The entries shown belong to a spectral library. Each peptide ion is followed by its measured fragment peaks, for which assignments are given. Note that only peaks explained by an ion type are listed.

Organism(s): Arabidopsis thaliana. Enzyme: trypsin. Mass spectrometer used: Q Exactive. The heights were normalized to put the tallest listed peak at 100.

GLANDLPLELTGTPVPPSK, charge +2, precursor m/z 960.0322
```text
  428.252, int 21 "y4"
  454.199, int 5 "b5-NH3"
  471.221, int 4 "b5"
  556.314, int 3 "a6"
  567.275, int 3 "b6-NH3"
  584.301, int 3 "b6"
  624.375, int 7 "y6"
  668.384, int 3 "y13 2+"
  725.421, int 1 "y7"
  782.451, int 4 "y8"
  883.496, int 7 "y9"
  996.579, int 6 "y10"
  1125.616, int 6 "y11"
  1238.699, int 2 "y12"
  1317.747, int 7 "y13-H2O"
  1335.759, int 100 "y13"
  1448.840, int 7 "y14"
```
Probability correct: 0.99

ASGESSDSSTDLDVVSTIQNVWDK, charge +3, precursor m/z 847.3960
```text
  448.223, int 17 "y3"
  634.241, int 7 "b7"
  661.334, int 17 "y5"
  703.255, int 4 "b8-H2O"
  721.259, int 3 "b8"
  772.375, int 13 "y6-NH3"
  789.399, int 27 "y6"
  891.339, int 3 "b10-H2O"
  902.481, int 23 "y7"
  1003.526, int 28 "y8"
  1006.370, int 6 "b11-H2O"
  1024.374, int 25 "b11"
  1073.528, int 6 "y9-NH3"
  1090.558, int 100 "y9"
  1137.458, int 7 "b12"
  1189.628, int 43 "y10"
  1234.472, int 10 "b13-H2O"
  1252.485, int 97 "b13"
  1333.538, int 13 "b14-H2O"
  1351.557, int 25 "b14"
  1403.721, int 8 "y12"
```
Probability correct: 0.99

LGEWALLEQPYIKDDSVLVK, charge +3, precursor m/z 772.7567
```text
  300.153, int 11 "b3"
  444.191, int 8 "int GEWA"
  458.241, int 7 "a4"
  486.237, int 5 "b4"
  557.266, int 10 "b5"
  638.866, int 29 "y11 2+"
  670.355, int 5 "b6"
  694.379, int 28 "y12-NH3 2+"
  758.405, int 10 "y7-NH3"
  767.417, int 19 "y13 2+"
  775.421, int 5 "y7"
  823.955, int 41 "y14 2+"
  880.500, int 41 "y15 2+"
  903.516, int 20 "y8"
  916.022, int 34 "y16 2+"
  1016.602, int 7 "y9"
  1179.668, int 7 "y10"
  1276.720, int 100 "y11"
  1387.761, int 16 "y12-NH3"
  1646.910, int 8 "y14"
```
Probability correct: 0.99

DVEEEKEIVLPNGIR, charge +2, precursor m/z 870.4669
```text
  344.149, int 13 "b3"
  388.134, int 5 "int EEE"
  473.189, int 11 "b4"
  539.300, int 7 "y5-NH3"
  556.322, int 49 "y5"
  569.853, int 9 "y10 2+"
  634.372, int 5 "y11 2+"
  669.405, int 40 "y6"
  689.887, int 3 "y12-H2O 2+"
  698.896, int 6 "y12 2+"
  730.328, int 3 "b6"
  754.415, int 5 "y13-H2O 2+"
  763.421, int 12 "y13 2+"
  768.473, int 57 "y7"
  812.954, int 8 "y14 2+"
  841.355, int 9 "b7-H2O"
  859.371, int 30 "b7"
  881.560, int 59 "y8"
  972.455, int 16 "b8"
  992.589, int 5 "y9-H2O"
  1010.604, int 100 "y9"
  1071.524, int 13 "b9"
  1138.700, int 54 "y10"
  1184.611, int 13 "b10"
  1267.745, int 35 "y11"
  1396.789, int 25 "y12"
  1525.830, int 17 "y13"
```
Probability correct: 0.99

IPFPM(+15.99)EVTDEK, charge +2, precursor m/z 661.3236
```text
  450.723, int 11 "y8-CH4SO 2+"
  473.209, int 7 "int PM(+15.99)EV"
  482.722, int 53 "y8 2+"
  492.232, int 8 "y4"
  524.252, int 6 "y9-CH4SO 2+"
  556.252, int 16 "y9 2+"
  572.779, int 8 "y10-CH4SO 2+"
  591.304, int 6 "y5"
  604.784, int 36 "y10 2+"
  629.323, int 12 "prec-CH4SO 2+"
  689.283, int 16 "int PM(+15.99)EVTD"
  720.343, int 8 "y6"
  731.346, int 3 "b6"
  803.382, int 6 "y7-CH4SO"
  830.407, int 4 "b7"
  867.375, int 9 "y7"
  900.435, int 62 "y8-CH4SO"
  946.417, int 5 "y8-H2O"
  964.432, int 100 "y8"
  982.486, int 9 "b9-CH4SO"
  1046.492, int 34 "b9"
  1111.504, int 32 "y9"
  1144.559, int 10 "y10-CH4SO"
  1208.549, int 14 "y10"
```
Probability correct: 0.99